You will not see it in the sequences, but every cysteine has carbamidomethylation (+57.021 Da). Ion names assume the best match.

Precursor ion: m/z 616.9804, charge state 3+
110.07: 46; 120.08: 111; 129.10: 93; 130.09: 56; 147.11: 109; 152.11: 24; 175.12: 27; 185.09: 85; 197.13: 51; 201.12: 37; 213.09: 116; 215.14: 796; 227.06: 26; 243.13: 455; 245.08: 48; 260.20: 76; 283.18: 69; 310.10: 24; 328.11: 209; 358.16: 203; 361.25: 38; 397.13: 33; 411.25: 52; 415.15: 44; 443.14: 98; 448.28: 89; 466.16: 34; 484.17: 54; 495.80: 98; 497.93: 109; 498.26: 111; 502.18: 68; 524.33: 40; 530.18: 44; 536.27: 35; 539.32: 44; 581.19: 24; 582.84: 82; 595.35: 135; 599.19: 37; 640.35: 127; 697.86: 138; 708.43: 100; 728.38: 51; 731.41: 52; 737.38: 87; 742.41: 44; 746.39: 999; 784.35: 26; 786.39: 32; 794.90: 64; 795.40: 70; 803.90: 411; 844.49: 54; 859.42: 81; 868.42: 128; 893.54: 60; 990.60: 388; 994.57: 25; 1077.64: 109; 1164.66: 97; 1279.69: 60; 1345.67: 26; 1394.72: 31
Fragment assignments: 147.11 y1 +K; 260.20 y2 +L; 361.25 y3 +T; 448.28 y4 +S; 595.35 y5 +F; 708.43 y6 +I; 893.54 y8 +GK; 990.60 y9 +P; 495.80 y9^2; 1077.64 y10 +S; 539.32 y10^2; 1164.66 y11 +S; 582.84 y11^2; 1279.69 y12 +D; 640.35 y12^2; 1394.72 y13 +D; 697.86 y13^2; 746.39 y14^2 +P; 497.93 y14^3; 803.90 y15^2 +D; 536.27 y15^3; 868.42 y16^2 +E; 243.13 b2 +LE; 358.16 b3 +D; 129.10 y1-18; 130.09 y1-17; 737.38 y14-18^2; 794.90 y15-18^2; 859.42 y16-18^2; 215.14 a2; 185.09 int. SP; 213.09 int. DP; 227.06 int. ED-18; 245.08 int. ED; 283.18 int. PGK; 328.11 int. DPD; 415.15 int. PDDS; 443.14 int. DPDD; 502.18 int. PDDSS; 120.08 F immonium; 498.26 y14^3 M+1; 795.40 y15-18^2 M+1
Matches: {"LEDPDDSSPGKIFSTLK": "99%"}
Mods: none | Calculated monoisotopic mass: 1847.9153 Da | Error: +2.2 ppm | Share of listed intensity explained: 88% | Backbone bonds with an ion: 15 of 16 | Source protein: Raftlin-2 (RFTN2, Q52LD8) | Protein positions: 8-24 | Residues whose order the peaks leave open: G10-K11

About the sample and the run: The sample was obtained from Homo sapiens. Protease: trypsin. The data were collected using HCD fragmentation.